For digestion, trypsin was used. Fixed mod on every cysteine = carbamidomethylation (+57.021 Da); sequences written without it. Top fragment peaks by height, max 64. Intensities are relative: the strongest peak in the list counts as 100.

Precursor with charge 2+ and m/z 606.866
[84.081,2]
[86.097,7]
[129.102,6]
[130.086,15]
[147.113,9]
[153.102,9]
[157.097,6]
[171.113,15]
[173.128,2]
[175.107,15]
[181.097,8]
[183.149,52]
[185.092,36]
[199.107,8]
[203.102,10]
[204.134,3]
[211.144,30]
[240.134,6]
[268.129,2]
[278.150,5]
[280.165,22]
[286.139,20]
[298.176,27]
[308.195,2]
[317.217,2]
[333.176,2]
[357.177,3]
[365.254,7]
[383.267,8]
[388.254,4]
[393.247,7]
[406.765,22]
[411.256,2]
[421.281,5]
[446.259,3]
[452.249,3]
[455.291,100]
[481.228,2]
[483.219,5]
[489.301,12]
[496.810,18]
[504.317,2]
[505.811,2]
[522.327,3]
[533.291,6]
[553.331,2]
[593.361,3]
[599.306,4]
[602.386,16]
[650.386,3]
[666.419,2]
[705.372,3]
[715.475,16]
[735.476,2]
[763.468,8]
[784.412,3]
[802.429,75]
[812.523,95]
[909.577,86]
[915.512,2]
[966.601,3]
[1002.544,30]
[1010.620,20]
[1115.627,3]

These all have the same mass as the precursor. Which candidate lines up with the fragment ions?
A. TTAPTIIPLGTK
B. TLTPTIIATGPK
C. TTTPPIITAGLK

C, peptide TTTPPIITAGLK. The matched b and y ions number 4 for A, 1 for B and 13 for C.

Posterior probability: 99%
Ions assigned:
m/z 147.113: y1
m/z 317.217: y3
m/z 388.254: y4
m/z 489.301: y5
m/z 602.386: y6
m/z 715.475: y7
m/z 812.523: y8
m/z 406.765: y8^2+
m/z 909.577: y9
m/z 455.291: y9^2+
m/z 1010.620: y10
m/z 505.811: y10^2+
m/z 203.102: b2
m/z 129.102: y1-18
m/z 130.086: y1-17
m/z 496.810: y10-18^2+
m/z 185.092: b2-18
m/z 286.139: b3-18
m/z 175.107: a2
m/z 171.113: int GL
m/z 181.097: int TP-18
m/z 199.107: int TP
m/z 308.195: int PPI
m/z 421.281: int PPII
m/z 522.327: int PPIIT
m/z 553.331: int PIITAG
m/z 593.361: int PPIITA
m/z 84.081: imm K-17
m/z 86.097: imm L/I
Probable co-eluting peptide: PISIPTASLEGK/2 at m/z 606.84, with y2 204.134, b2 211.144, b3 298.176, y3 333.176, y4 446.259, y5 533.291, y7 705.372, y8 802.429, y9 915.512, y10 1002.544, y11 1115.627